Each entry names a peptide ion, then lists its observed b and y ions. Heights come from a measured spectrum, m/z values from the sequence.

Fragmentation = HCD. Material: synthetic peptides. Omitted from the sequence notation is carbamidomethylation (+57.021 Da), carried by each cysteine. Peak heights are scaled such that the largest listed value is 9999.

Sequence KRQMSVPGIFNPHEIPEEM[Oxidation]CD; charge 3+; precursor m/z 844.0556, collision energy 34
134.045/700 "y1";
285.203/500 "b2";
294.075/9999 "y2";
365.705/300 "b6(2+)";
414.231/100 "b7(2+)";
441.111/2099 "y3";
442.742/700 "b8(2+)";
499.284/1000 "b9(2+)";
544.302/400 "b4";
570.153/200 "y4";
572.818/500 "b10(2+)";
629.840/1500 "b11(2+)";
631.334/700 "b5";
678.366/500 "b12(2+)";
730.403/4299 "b6";
746.896/2400 "b13(2+)";
796.249/2700 "y6";
811.417/7402 "b14(2+)";
827.456/300 "b7";
867.959/4499 "b15(2+)";
884.477/1000 "b8";
909.333/200 "y7";
916.485/200 "b16(2+)";
981.007/1100 "b17(2+)";
997.561/1100 "b9";
1045.528/1200 "b18(2+)";
1119.046/400 "b19(2+)";
1144.630/600 "b10";
1258.672/1600 "b11"

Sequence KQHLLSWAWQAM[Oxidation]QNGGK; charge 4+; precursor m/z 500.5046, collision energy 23
147.113/506 "y1";
204.134/253 "y2";
254.156/127 "b4(2+)";
261.156/886 "y3";
310.698/1012 "b5(2+)";
325.650/1139 "y6(2+)";
354.214/380 "b6(2+)";
361.169/1518 "y7(2+)";
375.199/1645 "y4";
384.210/3545 "b9(3+)";
394.220/633 "b3";
425.198/633 "y8(2+)";
426.896/1393 "b10(3+)";
447.253/1012 "b7(2+)";
450.575/886 "b11(3+)";
482.772/9999 "b8(2+)";
499.587/380 "b12(3+)";
503.257/3164 "y5";
507.304/759 "b4";
575.811/5698 "b9(2+)";
618.302/506 "b16(3+)";
639.841/3164 "b10(2+)";
650.293/4809 "y6";
675.359/2152 "b11(2+)";
707.420/253 "b6";
721.330/8861 "y7";
748.877/127 "b12(2+)";
849.388/1393 "y8";
893.499/127 "b7";
964.536/1266 "b8"

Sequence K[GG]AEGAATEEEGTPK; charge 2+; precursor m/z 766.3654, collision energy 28
244.166/4499 "y2";
314.182/5600 "b2";
443.225/6098 "b3";
500.246/1000 "b4";
571.283/3501 "b5";
642.321/1600 "b6";
890.410/2500 "y8";
961.447/5600 "y9";
1032.484/1899 "y10";
1089.506/8700 "y11";
1130.496/1000 "b10";
1218.548/9999 "y12";
1288.565/2700 "b12";
1289.586/3899 "y13"

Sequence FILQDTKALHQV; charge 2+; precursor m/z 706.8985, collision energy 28
246.145/2400 "y2";
261.160/7997 "b2";
374.244/1700 "b3";
383.204/3100 "y3";
496.288/700 "y4";
502.302/500 "b4";
520.280/1800 "y9(2+)";
567.325/1300 "y5";
576.822/9999 "y10(2+)";
584.330/1999 "b10(2+)";
617.329/800 "b5";
633.364/1700 "y11(2+)";
648.359/4799 "b11(2+)";
695.420/800 "y6";
718.377/300 "b6";
796.468/1899 "y7";
846.472/300 "b7";
911.495/3601 "y8";
917.509/600 "b8";
1030.593/1600 "b9";
1039.553/2800 "y9";
1152.637/4099 "y10";
1167.652/2600 "b10"

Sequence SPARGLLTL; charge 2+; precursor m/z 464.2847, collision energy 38
132.102/6401 "y1";
185.092/900 "b2";
233.150/6601 "y2";
256.129/300 "b3";
291.672/700 "b6(2+)";
348.214/300 "b7(2+)";
398.737/100 "b8(2+)";
412.230/1800 "b4";
469.252/1899 "b5";
582.336/9999 "b6";
672.440/300 "y6";
695.420/7997 "b7";
743.477/1400 "y7";
796.468/1200 "b8";
840.530/300 "y8"

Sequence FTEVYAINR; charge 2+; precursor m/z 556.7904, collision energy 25
175.119/300 "y1";
249.123/4599 "b2";
289.162/1300 "y2";
318.677/500 "y5(2+)";
368.211/100 "y6(2+)";
378.166/3501 "b3";
402.246/1800 "y3";
432.732/200 "y7(2+)";
473.283/4099 "y4";
477.234/1600 "b4";
483.256/500 "y8(2+)";
636.346/9999 "y5";
640.298/200 "b5";
711.335/100 "b6";
735.415/4099 "y6";
864.457/6201 "y7";
965.505/1100 "y8"

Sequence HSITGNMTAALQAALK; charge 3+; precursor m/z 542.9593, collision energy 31
147.113/1899 "y1";
225.098/1100 "b2";
260.197/1400 "y2";
322.211/300 "y6(2+)";
331.234/900 "y3";
338.182/700 "b3";
371.171/300 "b7(2+)";
402.271/1999 "y4";
421.695/1200 "b8(2+)";
439.230/600 "b4";
492.732/200 "b10(2+)";
496.251/900 "b5";
530.330/2900 "y5";
549.274/300 "b11(2+)";
610.294/9999 "b6";
643.414/4499 "y6";
648.822/300 "b13(2+)";
714.451/7201 "y7";
741.335/3798 "b7";
785.488/7900 "y8";
842.383/800 "b8";
886.536/3100 "y9";
913.420/600 "b9";
984.457/1200 "b10"

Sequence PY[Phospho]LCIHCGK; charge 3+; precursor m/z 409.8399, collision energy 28
147.113/3200 "y1";
204.134/1899 "y2";
251.116/3300 "y4(2+)";
307.658/500 "y5(2+)";
341.090/5698 "b2";
364.165/9501 "y3";
387.673/1400 "y6(2+)";
432.677/3999 "b6(2+)";
444.215/1300 "y7(2+)";
454.174/5297 "b3";
501.224/7797 "y4";
512.693/1999 "b7(2+)";
541.203/1800 "b8(2+)";
565.730/1700 "y8(2+)";
614.204/9999 "b4";
614.308/1500 "y5";
727.288/3501 "b5";
774.339/2099 "y6";
864.347/1200 "b6";
887.423/200 "y7"

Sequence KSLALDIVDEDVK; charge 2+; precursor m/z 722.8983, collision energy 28
147.113/4599 "y1";
216.134/1700 "b2";
246.181/9999 "y2";
329.218/1600 "b3";
361.208/1500 "y3";
400.255/2900 "b4";
490.251/3999 "y4";
513.340/3300 "b5";
542.798/100 "b10(2+)";
600.311/700 "b11(2+)";
605.278/2900 "y5";
628.366/3401 "b6";
649.846/100 "b12(2+)";
704.346/3501 "y6";
741.451/2500 "b7";
817.430/3899 "y7";
840.519/2300 "b8";
932.457/7997 "y8";
955.546/3401 "b9";
1045.541/7099 "y9";
1084.589/1100 "b10";
1116.578/6498 "y10";
1199.615/9701 "b11";
1229.662/4699 "y11";
1298.684/3300 "b12";
1316.694/8700 "y12"

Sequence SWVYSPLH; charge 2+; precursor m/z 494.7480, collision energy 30
156.077/4199 "y1";
269.161/500 "y2";
274.119/9999 "b2";
366.214/5698 "y3";
373.187/700 "b3";
453.246/3100 "y4";
616.309/4399 "y5";
715.377/6498 "y6"

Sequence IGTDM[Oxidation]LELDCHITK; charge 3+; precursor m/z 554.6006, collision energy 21
147.113/333 "y1";
171.113/1000 "b2";
248.160/444 "y2";
272.160/222 "b3";
329.671/666 "y5(2+)";
361.245/111 "y3";
387.187/333 "b4";
443.726/666 "y7(2+)";
508.247/222 "y8(2+)";
534.223/333 "b5";
564.790/333 "y9(2+)";
638.307/889 "y10(2+)";
647.307/333 "b6";
651.279/222 "b11(2+)";
658.334/333 "y5";
695.821/889 "y11(2+)";
707.821/333 "b12(2+)";
746.345/3667 "y12(2+)";
758.345/444 "b13(2+)";
773.361/778 "y6";
774.855/9999 "y13(2+)";
776.349/666 "b7";
886.445/555 "y7";
1004.461/222 "b9";
1015.488/222 "y8"

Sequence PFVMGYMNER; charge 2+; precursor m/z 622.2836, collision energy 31
175.119/1300 "y1";
245.128/9999 "b2";
304.162/200 "y2";
344.197/4299 "b3";
418.204/300 "y3";
450.689/100 "y7(2+)";
475.237/300 "b4";
549.245/900 "y4";
695.322/100 "b6";
712.308/1100 "y5";
769.330/6401 "y6";
900.370/8900 "y7";
999.439/7997 "y8";
1146.507/2700 "y9"

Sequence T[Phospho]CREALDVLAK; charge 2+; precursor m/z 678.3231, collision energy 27
147.113/3000 "y1";
218.150/4199 "y2";
331.234/1800 "y3";
430.302/5200 "y4";
498.153/100 "b3";
507.801/500 "y9(2+)";
513.210/400 "b8(2+)";
545.329/400 "y5";
569.752/300 "b9(2+)";
587.816/9999 "y10(2+)";
658.413/200 "y6";
729.451/300 "y7";
858.493/400 "y8";
926.344/600 "b7";
1025.412/500 "b8";
1138.496/400 "b9";
1209.533/400 "b10"

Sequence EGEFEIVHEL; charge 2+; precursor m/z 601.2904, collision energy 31
132.102/1200 "y1";
187.071/2199 "b2";
261.145/300 "y2";
316.114/2199 "b3";
398.203/9999 "y3";
443.737/800 "y7(2+)";
463.182/300 "b4";
497.272/5600 "y4";
592.225/400 "b5";
610.356/6298 "y5";
739.398/5400 "y6";
886.467/3601 "y7";
1015.509/600 "y8";
1072.531/600 "y9"